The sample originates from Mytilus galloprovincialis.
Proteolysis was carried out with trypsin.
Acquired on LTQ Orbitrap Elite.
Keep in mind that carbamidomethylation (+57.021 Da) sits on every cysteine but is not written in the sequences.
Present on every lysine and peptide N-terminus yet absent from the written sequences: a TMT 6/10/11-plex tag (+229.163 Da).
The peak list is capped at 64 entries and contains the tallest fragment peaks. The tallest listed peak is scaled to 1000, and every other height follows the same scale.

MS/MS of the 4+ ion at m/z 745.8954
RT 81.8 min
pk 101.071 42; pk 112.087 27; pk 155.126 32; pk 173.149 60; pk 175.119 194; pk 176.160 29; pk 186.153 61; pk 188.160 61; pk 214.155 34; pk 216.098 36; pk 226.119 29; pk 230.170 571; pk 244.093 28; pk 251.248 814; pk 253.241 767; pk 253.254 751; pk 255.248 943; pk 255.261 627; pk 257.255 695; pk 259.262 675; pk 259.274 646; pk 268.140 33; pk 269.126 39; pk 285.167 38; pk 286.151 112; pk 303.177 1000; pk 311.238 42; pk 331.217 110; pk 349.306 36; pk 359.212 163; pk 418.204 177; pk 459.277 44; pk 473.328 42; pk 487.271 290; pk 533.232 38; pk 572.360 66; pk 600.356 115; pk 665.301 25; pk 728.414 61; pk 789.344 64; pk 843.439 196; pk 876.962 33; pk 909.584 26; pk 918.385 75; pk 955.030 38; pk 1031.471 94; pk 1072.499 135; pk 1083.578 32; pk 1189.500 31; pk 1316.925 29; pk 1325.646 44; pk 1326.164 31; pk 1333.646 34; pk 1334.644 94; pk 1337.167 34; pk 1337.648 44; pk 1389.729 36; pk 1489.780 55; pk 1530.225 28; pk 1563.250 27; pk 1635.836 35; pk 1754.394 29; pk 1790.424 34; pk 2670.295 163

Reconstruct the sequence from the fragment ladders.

Precursor at m/z 745.8954 and 4+, hence neutral mass 2979.552 Da.

y ladder from the C-terminus, baseline water + proton = 19.018:
y1 175.119: +156.101 = R
y2 303.177: +128.058 = Q
y3 418.204: +115.027 = D
y4 533.232: +115.028 = D
y6 789.344: +256.112 = tentatively Q + Q
y7 918.385: +129.041 = E
y8 1031.471: +113.086 = L/I
The whole peptide (MH+) lies 1949.09 above the last y ion, matching a gap, left open

With a proton (1.007) as the starting point, the b ladder from the N-terminus reads:
b1 359.212: +358.205 = E with the terminal +229.16
b2 487.271: +128.059 = Q
b3 600.356: +113.085 = L/I
b4 728.414: +128.058 = Q
b5 843.439: +115.025 = D

Between the cleavages of b 843.439 and y 1031.471, by the precursor mass: 1106.66 = a gap, left open

The steps fix EQLQD<1106.66>LE<256.112>DDQR, where a mass stands for residues that they leave open. L = Leu or Ile.

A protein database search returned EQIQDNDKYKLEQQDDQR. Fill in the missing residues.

The gap of 1106.66 is NDK(+229.16)YK(+229.16), calculated 1106.649.
The gap of 256.112 is QQ, calculated 256.117.
Calculated mass 2979.551 Da; observed 2979.552 Da.

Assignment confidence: near certain, 99%
Assigned peaks:
* 101.071 = imm Q
* 112.087 = imm R-NH3
* 175.119 = y1
* 230.170 = cleaved tag
* 285.167 = y2-H2O
* 286.151 = y2-NH3
* 303.177 = y2
* 331.217 = a1
* 359.212 = b1
* 418.204 = y3
* 459.277 = a2
* 487.271 = b2
* 533.232 = y4
* 572.360 = a3
* 600.356 = b3
* 728.414 = b4
* 789.344 = y6
* 843.439 = b5
* 918.385 = y7
* 955.030 = y11²⁺
* 1031.471 = y8